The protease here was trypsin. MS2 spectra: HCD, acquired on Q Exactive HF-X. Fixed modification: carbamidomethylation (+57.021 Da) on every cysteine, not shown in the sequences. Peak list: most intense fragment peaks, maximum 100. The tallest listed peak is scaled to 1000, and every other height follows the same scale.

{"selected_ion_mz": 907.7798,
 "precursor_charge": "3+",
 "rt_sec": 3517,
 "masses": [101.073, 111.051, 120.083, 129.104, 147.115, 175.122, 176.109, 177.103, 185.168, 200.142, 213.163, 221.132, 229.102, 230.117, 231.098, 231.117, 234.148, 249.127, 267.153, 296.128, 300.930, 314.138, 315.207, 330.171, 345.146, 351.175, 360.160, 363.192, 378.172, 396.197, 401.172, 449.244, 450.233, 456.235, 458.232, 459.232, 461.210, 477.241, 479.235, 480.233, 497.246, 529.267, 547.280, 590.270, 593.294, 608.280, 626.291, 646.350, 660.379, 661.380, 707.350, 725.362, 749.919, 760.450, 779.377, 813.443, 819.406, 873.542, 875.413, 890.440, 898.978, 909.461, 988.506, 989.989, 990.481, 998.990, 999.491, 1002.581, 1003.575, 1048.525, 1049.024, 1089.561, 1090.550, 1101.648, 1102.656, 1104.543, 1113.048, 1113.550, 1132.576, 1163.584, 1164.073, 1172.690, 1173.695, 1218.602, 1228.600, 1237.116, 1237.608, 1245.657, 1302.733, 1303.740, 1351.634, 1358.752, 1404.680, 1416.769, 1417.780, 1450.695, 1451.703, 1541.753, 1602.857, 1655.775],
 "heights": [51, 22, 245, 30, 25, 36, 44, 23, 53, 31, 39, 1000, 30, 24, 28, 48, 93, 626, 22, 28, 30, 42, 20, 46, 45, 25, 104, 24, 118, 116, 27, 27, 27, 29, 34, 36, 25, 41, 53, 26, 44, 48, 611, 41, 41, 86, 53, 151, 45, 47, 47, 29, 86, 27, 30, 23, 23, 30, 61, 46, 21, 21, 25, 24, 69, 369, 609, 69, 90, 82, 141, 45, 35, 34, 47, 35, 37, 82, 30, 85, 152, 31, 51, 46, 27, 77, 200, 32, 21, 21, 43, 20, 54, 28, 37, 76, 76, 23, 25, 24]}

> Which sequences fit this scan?
1. TFFTEVPMINHWETINDVPSESK - 0.99

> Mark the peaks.
* 120.083 = F immonium
* 129.104 = y1-18
* 147.115 = y1
* 221.132 = a2
* 229.102 = internal PM
* 231.117 = b2-18
* 234.148 = y2
* 249.127 = b2
* 296.128 = internal PSE-18
* 314.138 = internal PSE
* 330.171 = internal TEV
* 360.160 = internal FTE-18
* 363.192 = y3
* 378.172 = internal FTE
* 396.197 = b3
* 401.172 = internal PSES
* 456.235 = internal PMIN
* 458.232 = internal ETIN
* 477.241 = internal FTEV
* 479.235 = b4-18
* 497.246 = b4
* 529.267 = y5-18
* 547.280 = y5
* 593.294 = internal PMINH
* 608.280 = b5-18
* 626.291 = b5
* 646.350 = y6
* 707.350 = b6-18
* 725.362 = b6
* 779.377 = internal PMINHW
* 988.506 = y9
* 989.989 = y17-18^2+
* 990.481 = y17-17^2+
* 998.990 = y17^2+
* 999.491 = y17^2+ M+1
* 1048.525 = y18^2+
* 1049.024 = y18^2+ M+1
* 1089.561 = y10
* 1104.543 = y19-17^2+
* 1113.048 = y19^2+
* 1113.550 = y19^2+ M+1
* 1218.602 = y11
* 1228.600 = y21-17^2+
* 1237.116 = y21^2+
* 1237.608 = y21^2+ M+1
* 1404.680 = y12
* 1541.753 = y13
* 1655.775 = y14

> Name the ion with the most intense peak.
The ion a2 gives the peak at m/z 221.132; it corresponds to the first 2 residues (TF), charge 1+, minus CO.

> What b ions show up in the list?
b2, b3, b4, b5 and b6.

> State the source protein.
3-methyl-adenine DNA glycosylase I, constitutive (tag, A0A1D2K642, Brochothrix thermosphacta), residues 119 to 141.

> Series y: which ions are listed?
y1, y2, y3, y5, y6, y9, y10, y11, y12, y13, y14, y17, y18, y19 and y21.